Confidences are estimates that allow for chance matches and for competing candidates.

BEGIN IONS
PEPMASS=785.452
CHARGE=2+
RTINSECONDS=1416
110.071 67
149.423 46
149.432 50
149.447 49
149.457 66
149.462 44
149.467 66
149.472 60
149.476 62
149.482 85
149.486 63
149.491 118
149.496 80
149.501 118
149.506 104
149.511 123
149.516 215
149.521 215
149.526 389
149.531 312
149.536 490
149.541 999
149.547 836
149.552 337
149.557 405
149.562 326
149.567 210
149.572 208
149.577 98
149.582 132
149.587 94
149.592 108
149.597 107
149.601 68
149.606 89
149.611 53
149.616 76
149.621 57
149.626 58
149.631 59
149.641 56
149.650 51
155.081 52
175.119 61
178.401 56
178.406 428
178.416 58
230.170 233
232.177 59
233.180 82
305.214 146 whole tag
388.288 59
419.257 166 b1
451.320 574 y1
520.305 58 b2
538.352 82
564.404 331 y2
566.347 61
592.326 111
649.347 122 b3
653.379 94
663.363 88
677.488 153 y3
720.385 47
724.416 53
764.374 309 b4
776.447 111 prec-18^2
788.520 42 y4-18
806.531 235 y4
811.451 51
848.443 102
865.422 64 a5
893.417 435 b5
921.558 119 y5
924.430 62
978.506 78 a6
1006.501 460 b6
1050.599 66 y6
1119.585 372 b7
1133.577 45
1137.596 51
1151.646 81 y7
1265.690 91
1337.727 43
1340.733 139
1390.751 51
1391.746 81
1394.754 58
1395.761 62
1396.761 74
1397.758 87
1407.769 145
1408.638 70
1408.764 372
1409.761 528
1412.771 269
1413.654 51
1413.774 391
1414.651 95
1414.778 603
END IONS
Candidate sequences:
- (+304.21)-NTEDEILK(+304.21)	99%
Formula: C56[13C]14H118N12[15N]4O23 | Share of listed intensity explained: 24% | Bonds covered: 7 of 7 | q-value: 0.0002 | From protein: Cell division cycle 5-like protein (CDC5L, Q99459) | Organism: Homo sapiens | Neutral mass: 1568.889 Da

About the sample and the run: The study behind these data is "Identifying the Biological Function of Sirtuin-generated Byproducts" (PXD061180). Source organism: Homo sapiens. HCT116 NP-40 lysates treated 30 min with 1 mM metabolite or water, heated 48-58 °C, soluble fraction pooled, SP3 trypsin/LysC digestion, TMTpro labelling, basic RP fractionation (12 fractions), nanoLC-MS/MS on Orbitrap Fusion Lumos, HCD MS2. The sample: strain: HCT116; material: cell lysate; extract: soluble fraction after 48-58 °C heat gradient; multiplexed treatments: water control, O-acetyl-ADP-ribose, ADP-ribose, nicotinamide, NAD, AMP (1 mM each). Digestion protease: trypsin. Instrument = Orbitrap Fusion Lumos; fragmentation = HCD.